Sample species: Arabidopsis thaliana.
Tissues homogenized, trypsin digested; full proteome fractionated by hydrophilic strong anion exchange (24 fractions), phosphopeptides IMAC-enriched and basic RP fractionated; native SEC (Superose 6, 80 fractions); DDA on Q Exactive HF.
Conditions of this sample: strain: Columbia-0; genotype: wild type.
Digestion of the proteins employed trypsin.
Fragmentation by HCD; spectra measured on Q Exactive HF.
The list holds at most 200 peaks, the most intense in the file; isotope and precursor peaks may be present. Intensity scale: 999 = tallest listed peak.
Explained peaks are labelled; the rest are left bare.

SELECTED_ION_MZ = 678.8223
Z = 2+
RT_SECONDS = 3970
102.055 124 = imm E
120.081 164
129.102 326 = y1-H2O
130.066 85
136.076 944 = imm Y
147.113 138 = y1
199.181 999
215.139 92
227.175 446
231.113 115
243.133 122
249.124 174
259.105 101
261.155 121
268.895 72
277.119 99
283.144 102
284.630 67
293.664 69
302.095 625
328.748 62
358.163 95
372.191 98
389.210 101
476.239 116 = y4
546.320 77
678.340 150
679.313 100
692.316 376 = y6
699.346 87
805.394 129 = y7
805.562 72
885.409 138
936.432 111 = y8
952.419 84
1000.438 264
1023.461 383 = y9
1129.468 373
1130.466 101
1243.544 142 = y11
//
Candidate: IGYSMITDAEEK
Assignment confidence: 0.99
Other contenders: none close
Mods: none
Elemental formula: C58H93N13O22S
Precursor error: +1.6 ppm
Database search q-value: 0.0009
Protein: Cysteine synthase, chloroplastic/chromoplastic (OASB, P47999)
Protein's organism: Arabidopsis thaliana